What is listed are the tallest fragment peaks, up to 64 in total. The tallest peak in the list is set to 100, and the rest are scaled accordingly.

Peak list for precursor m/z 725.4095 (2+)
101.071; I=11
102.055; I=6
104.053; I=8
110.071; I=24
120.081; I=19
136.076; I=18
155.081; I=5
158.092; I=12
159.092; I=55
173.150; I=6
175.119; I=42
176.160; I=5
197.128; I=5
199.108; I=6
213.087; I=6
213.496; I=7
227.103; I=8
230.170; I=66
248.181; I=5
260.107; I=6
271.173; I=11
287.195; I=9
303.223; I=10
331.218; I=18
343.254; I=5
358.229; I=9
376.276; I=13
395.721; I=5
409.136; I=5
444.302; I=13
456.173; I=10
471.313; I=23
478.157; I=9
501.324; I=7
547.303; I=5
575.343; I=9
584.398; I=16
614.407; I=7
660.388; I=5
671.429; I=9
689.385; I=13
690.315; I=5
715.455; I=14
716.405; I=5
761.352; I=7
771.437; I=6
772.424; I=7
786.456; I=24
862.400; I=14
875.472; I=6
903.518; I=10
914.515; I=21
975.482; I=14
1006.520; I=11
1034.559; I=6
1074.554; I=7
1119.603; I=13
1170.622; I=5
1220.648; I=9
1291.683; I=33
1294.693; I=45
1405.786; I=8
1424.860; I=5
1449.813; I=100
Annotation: y1 175.119 | y4 547.303 | y5 660.388 | y7 875.472 | y8 1006.520 | y9 1119.603 | b1 331.218 | b2 444.302 | b3 575.343 | b4 689.385 | b6 903.518 | b7 1034.559 | y1-NH3 158.092 | y2-NH3 271.173 | b5-H2O 772.424 | a1 303.223 | precursor-H2O++ 716.405 | precursor 1449.813 | imm(Q) 101.071 | imm(M) 104.053 | tag ion 230.170
ID: [TMT6plex]-TLMNTIMQLR (99%)
Modified residues: a TMT 6/10/11-plex tag on the N-terminus | Theoretical neutral mass: 1448.8046 Da | Mass error: -0.1 ppm | Share of listed intensity explained: 42% | Cleavages seen: 8 of 9 | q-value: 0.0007 | Order not fixed by the main ion series: Q8-L9

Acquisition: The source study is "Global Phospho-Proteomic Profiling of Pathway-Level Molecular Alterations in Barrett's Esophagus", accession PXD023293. The sample comes from Homo sapiens. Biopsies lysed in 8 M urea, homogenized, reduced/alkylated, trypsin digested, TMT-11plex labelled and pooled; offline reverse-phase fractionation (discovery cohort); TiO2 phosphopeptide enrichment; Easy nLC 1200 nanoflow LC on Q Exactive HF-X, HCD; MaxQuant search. The sample: material: esophageal biopsy; multiplexed: Barrett's esophagus, paired adjacent normal and non-Barrett's control biopsies. Enzymatic digestion was performed using trypsin. The instrument in this experiment was Q Exactive HF-X. Peaks come from MaxQuant's processed lists, in which most multiply charged fragments are given as 1+.